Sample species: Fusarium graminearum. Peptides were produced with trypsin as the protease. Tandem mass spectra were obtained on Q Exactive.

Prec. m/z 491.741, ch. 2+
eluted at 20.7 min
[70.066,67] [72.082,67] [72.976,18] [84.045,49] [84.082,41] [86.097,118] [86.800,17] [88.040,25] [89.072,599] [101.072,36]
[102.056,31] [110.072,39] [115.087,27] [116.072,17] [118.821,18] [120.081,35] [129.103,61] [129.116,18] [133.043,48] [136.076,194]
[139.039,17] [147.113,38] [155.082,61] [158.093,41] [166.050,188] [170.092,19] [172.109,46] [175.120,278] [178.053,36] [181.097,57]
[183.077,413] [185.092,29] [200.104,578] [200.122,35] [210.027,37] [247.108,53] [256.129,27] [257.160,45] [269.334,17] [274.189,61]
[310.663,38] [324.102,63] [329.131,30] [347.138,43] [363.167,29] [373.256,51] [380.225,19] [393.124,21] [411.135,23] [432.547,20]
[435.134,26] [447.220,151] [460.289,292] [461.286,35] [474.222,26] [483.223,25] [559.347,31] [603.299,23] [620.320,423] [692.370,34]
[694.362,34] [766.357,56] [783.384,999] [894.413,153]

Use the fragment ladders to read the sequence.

The precursor ion at m/z 491.741 carries charge 2+, so its neutral mass is 981.467 Da.

y series, read from the C-terminus, starting from water plus a proton (19.018):
y1 175.120: +156.102 = R
y2 274.189: +99.069 = V
y3 373.256: +99.067 = V
y4 460.289: +87.033 = S
y5 620.320: +160.031 = C(+57.02)
y6 783.384: +163.064 = Y
MH+ - last y ion: 199.09 = a gap consistent with A + Q

The b series goes from the N-terminus, and its starting value is a proton (1.007):
b2 200.104: +199.097 = a gap consistent with A + Q
b3 363.167: +163.063 = Y

Result: <199.097>YC(+57.02)SVVR, incomplete where a mass is shown.

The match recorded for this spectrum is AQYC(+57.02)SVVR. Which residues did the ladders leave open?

The gap of 199.097 is AQ, calculated 199.096.
The peptide's calculated mass is 981.470 Da.

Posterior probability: 99%
Marked peaks:
ion	m/z
y1	175.12
y2	274.19
y3	373.26
y4	460.29
y5	620.32
y5++	310.66
y6	783.38
b2	200.10
b3	363.17
y1-NH3	158.09
y2-NH3	257.16
y5-NH3	603.30
y6-NH3	766.36
y7-NH3	894.41
y7-H2O++	447.22
b2-NH3	183.08
a2	172.11
int(YC(+57.02))	324.10
int(C(+57.02)SV-H2O)	329.13
int(C(+57.02)SV)	347.14
int(YC(+57.02)S-H2O)	393.12
int(YC(+57.02)S)	411.14
Imm-V	72.08
Imm-Q-NH3	84.05
Imm-Q	101.07
Imm-C(cam)	133.04
Imm-Y	136.08